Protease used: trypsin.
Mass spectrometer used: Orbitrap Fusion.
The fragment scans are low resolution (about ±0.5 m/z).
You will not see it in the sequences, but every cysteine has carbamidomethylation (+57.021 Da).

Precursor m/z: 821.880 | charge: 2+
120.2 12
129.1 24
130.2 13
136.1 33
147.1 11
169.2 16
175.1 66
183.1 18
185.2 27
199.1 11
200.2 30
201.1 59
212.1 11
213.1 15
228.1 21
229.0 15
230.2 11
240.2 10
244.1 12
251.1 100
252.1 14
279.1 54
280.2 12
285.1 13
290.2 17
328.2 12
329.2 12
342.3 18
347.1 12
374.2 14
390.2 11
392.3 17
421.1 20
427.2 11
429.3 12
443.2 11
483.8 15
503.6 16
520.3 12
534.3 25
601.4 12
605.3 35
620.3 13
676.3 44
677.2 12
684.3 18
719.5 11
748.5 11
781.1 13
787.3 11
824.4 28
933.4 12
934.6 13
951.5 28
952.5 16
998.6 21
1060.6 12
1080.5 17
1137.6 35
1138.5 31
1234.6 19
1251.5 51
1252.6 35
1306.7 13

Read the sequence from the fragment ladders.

With m/z 821.880 and charge 2+, the precursor has a neutral mass of 1641.745 Da.

The y ladder begins at 19.018 (water plus a proton) and is read from the C-terminus:
y1 175.1: +156.1 = R
y2 290.2: +115.1 = D
y3 421.1: +130.9 = M
y4 534.3: +113.2 = L/I
y5 605.3: +71.0 = A
y6 676.3: +71.0 = A
y8 951.5: +275.2 = a gap consistent with C(+57.02) + D, or F + K/Q, or K/Q + M(+15.99)
y9 1080.5: +129.0 = E
y10 1137.6: +57.1 = G
y11 1251.5: +113.9 = N
The last y ion falls 391.3 short of MH+, which corresponds to an unread stretch

The b ions, taken from the N-terminus, build up from a proton (1.007):
b2 279.1: +278.1 = a gap consistent with D + Y, or F + M, or M + M(+15.99)
b3 392.3: +113.2 = L/I

From these steps alone: {278.1}LNGE{275.2}AALMDR. Leu and Ile weigh the same, so both are written L.

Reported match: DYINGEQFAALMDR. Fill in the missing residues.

The gap of 278.1 is DY, calculated 278.090.
The gap of 275.2 is QF, calculated 275.127.
Total: 1641.746 Da calculated, 1641.745 Da from the precursor.

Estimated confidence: very strong, 99%
Identified fragments: 120.2: imm(F), 136.1: imm(Y), 175.1: y1, 251.1: a2, 279.1: b2, 290.2: y2, 374.2: b3-18, 392.3: b3, 421.1: y3, 534.3: y4, 605.3: y5, 676.3: y6, 677.2: y6 iso1, 933.4: y8-18, 951.5: y8, 952.5: y8 iso1, 1080.5: y9, 1137.6: y10, 1138.5: y10 iso1, 1234.6: y11-17, 1251.5: y11, 1252.6: y11 iso1